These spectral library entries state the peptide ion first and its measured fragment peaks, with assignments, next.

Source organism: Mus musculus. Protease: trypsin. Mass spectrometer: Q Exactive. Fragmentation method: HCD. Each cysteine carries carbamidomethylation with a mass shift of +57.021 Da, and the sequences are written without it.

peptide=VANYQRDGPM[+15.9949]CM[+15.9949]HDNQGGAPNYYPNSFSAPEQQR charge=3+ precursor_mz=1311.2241
2340.087 [3]
2134.847 [10] = b19
1982.902 [8] = y18
1868.853 [3] = y16
1798.840 [29]
1797.814 [43] = y15
1707.663 [5] = b14
1639.149 [7]
1638.178 [7] = b29^2+
1634.209 [4]
1633.738 [4]
1593.639 [3] = b28-H2O^2+
1592.664 [3] = b13
1586.714 [9] = y13
1543.162 [13] = y27^2+
1455.567 [7] = b12
1423.664 [23] = y12
1336.535 [44] = b23^2+
1328.533 [7] = b23-NH3^2+ iso1
1328.020 [3] = b23-NH3^2+
1323.027 [10]
1322.550 [14]
1314.042 [3]
1306.870 [10]
1305.549 [38] = precursor-NH3^3+
1305.229 [7] = precursor-H2O^3+
1299.889 [4]
1294.541 [3]
1272.529 [4]
1270.882 [4]
1260.602 [100] = y11
1255.011 [18] = b22^2+
1250.208 [3]
1246.994 [3]
1241.516 [3]
1240.997 [10]
1239.046 [10] = y22^2+
1173.469 [11] = b21^2+
1164.956 [3] = b21-NH3^2+
1132.530 [4]
1112.995 [3] = y20^2+
1089.473 [7]
1067.923 [49] = b19^2+
1059.919 [5]
1055.398 [3]
1053.923 [14]
1049.504 [8] = y9
1032.402 [21] = b18^2+
1003.892 [5] = b17^2+
975.379 [11] = b16^2+
962.467 [4] = y8
911.355 [10] = b15^2+
899.917 [10] = y15^2+ iso1
899.413 [8] = y15^2+
854.329 [12] = b14^2+
847.407 [33] = b7
815.403 [16] = y7
796.824 [4] = b13^2+
732.379 [3] = b6
728.370 [13] = y6
657.332 [34] = y5
630.801 [3] = y11^2+
431.236 [8] = y3
375.166 [3] = int(PNY)
ID confidence: 99%

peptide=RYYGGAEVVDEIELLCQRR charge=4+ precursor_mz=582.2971
1234.602 [5]
1103.552 [5]
1032.526 [3]
896.429 [19] = b8
868.434 [3] = a8
829.933 [9] = y13^2+
820.930 [7] = y13-H2O^2+
804.417 [3]
797.358 [60] = b7
781.894 [3]
772.407 [14]
770.380 [4]
769.366 [11] = a7
766.425 [9]
765.410 [33] = y12^2+
734.362 [8]
731.831 [5]
731.445 [4]
725.350 [3]
722.875 [100]
717.848 [4]
715.876 [75] = y11^2+
715.367 [5] = y5-NH3
714.364 [4]
675.293 [13]
674.825 [7]
674.344 [11]
668.317 [25] = b6
666.342 [80] = y10^2+
661.305 [3]
640.321 [9] = a6
620.850 [4]
620.350 [3]
617.806 [24]
609.771 [16]
609.332 [9]
609.273 [10]
608.839 [22]
602.286 [3] = y4-NH3
599.821 [3] = y9-H2O^2+
597.279 [24] = b5
563.811 [3]
552.285 [4]
545.254 [4]
544.311 [14] = y8^2+
540.258 [4] = b4
487.767 [7] = y7^2+
487.323 [7]
483.247 [3]
482.253 [20]
452.245 [4]
423.243 [6] = y6^2+
374.241 [3]
300.193 [5]
261.156 [6]
245.078 [4] = int(DE)
215.139 [3]
215.103 [4] = int(VD)
211.144 [9]
201.124 [45]
183.149 [13]
183.113 [3]
175.119 [4] = y1
173.129 [42]
ID confidence: 99%

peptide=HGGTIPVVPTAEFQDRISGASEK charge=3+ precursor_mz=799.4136
1931.013 [5]
1843.138 [4]
1635.805 [45] = y15
1617.800 [4] = y15-H2O
1538.746 [4] = y14
1367.633 [3]
1238.612 [4]
1141.519 [3]
1131.584 [4]
1130.594 [25] = y22^2+ iso1
1130.091 [16] = y22^2+
1112.050 [3]
1102.565 [5]
1101.579 [10] = y21^2+
1091.562 [3]
1084.493 [32]
1083.987 [3]
1075.501 [7]
1022.548 [15] = y19^2+
1020.459 [4]
1019.974 [9]
1014.242 [3]
979.503 [4]
974.487 [3]
973.824 [4]
965.999 [100] = y18^2+
956.992 [5] = y18-H2O^2+
936.810 [4]
867.933 [20] = y16^2+
818.404 [60] = y15^2+
809.394 [3] = y15-H2O^2+
793.412 [27] = precursor-H2O^3+
787.408 [4]
784.736 [3]
761.432 [21] = b8
743.428 [3] = b8-H2O
730.870 [4]
730.614 [3]
662.364 [17] = b7
619.324 [4]
501.272 [4]
466.242 [60] = b5
448.232 [32] = b5-H2O
438.248 [18] = a5
424.236 [6] = y8^2+
422.219 [3]
420.239 [3]
363.189 [5] = y3
353.157 [21] = b4
335.148 [17] = b4-H2O
296.198 [14] = int(PVV)
282.150 [3] = b6^2+
252.110 [5] = b3
234.099 [4] = b3-H2O
233.165 [5]
228.973 [5]
228.953 [8]
227.177 [4]
199.181 [13]
197.129 [24] = int(PV)
195.088 [37] = b2
175.119 [4]
169.134 [11] = int(PV-CO)
167.093 [4] = a2
ID confidence: 99%

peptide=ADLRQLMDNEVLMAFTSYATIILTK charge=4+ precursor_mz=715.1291
1398.704 [18] = b12
1328.741 [11] = y12
1310.745 [8] = y12-H2O
1285.622 [27] = b11
1268.611 [9]
1257.717 [14] = y11
1239.701 [7] = y11-H2O
1186.553 [46] = b10
1110.642 [35] = y10
1092.641 [8] = y10-H2O
1057.512 [15] = b9
1009.595 [48] = y9
1000.492 [7]
991.586 [9] = y9-H2O
943.468 [28] = b8
922.563 [44] = y8
904.554 [7] = y8-H2O
828.441 [32] = b7
800.894 [13] = b14^2+
792.382 [9] = b14-NH3^2+
765.380 [13] = b13^2+
759.499 [100] = y7
757.404 [14]
756.867 [8] = b13-NH3^2+
741.489 [11] = y7-H2O
699.856 [31] = b12^2+
697.401 [40] = b6
691.347 [14] = b12-NH3^2+
688.461 [74] = y6
643.315 [37] = b11^2+
634.801 [11] = b11-NH3^2+
634.318 [11]
629.314 [8]
620.798 [14]
593.782 [80] = b10^2+
587.415 [25] = y5
585.774 [7]
584.317 [12] = b5
529.261 [10] = b9^2+
500.747 [12]
474.330 [36] = y4
456.256 [7] = b4
452.781 [7] = y8-H2O^2+
399.258 [9] = int(ATII)
376.725 [7]
361.245 [32] = y3
359.120 [13] = int(DNE)
335.207 [18]
328.223 [11] = int(TII)
316.170 [14] = int(LMA)
302.151 [8]
268.166 [8]
249.124 [8] = int(FT)
248.161 [26] = y2
245.132 [18] = int(LM)
244.094 [11] = int(NE)
230.078 [8] = int(DN)
227.176 [7] = int(II)
223.108 [18]
217.138 [15] = int(LM-CO)
215.140 [7] = int(TI)
213.161 [8] = int(VL)
207.113 [7]
203.085 [8] = int(MA)
ID confidence: 99%

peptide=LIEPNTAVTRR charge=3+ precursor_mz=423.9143
869.444 [2]
800.439 [3] = y7-NH3
758.416 [1]
740.403 [1]
703.422 [2] = y6
686.394 [2] = y6-NH3
633.365 [6]
632.361 [2]
602.374 [2] = y5
585.351 [4] = y5-NH3
578.827 [31] = y10^2+
560.816 [1]
531.336 [1] = y4
530.784 [1]
522.285 [76] = y9^2+
514.312 [4] = y4-NH3
513.279 [45] = y9-H2O^2+
504.271 [2]
495.218 [1]
491.266 [2]
477.211 [2]
472.280 [1]
457.763 [100] = y8^2+
449.251 [7] = y8-NH3^2+
448.757 [3] = y8-H2O^2+
440.738 [2]
440.245 [2]
435.748 [2]
432.269 [1] = y3
415.243 [4] = y3-NH3
409.237 [6] = y7^2+
406.173 [2]
400.723 [3] = y7-NH3^2+
352.214 [3] = y6^2+
323.135 [2]
305.510 [2] = y8^3+
260.197 [2]
243.134 [3] = int(IE)
227.176 [16] = b2
215.139 [3] = int(IE-CO)
213.159 [2]
212.104 [3] = int(PN)
209.093 [3]
199.181 [58] = a2
199.108 [2]
185.165 [5]
181.097 [1]
175.120 [12] = y1
147.113 [2]
130.086 [2]
129.103 [2]
112.087 [2] = immonium R-NH3
104.053 [2]
102.055 [2] = immonium E
ID confidence: 99%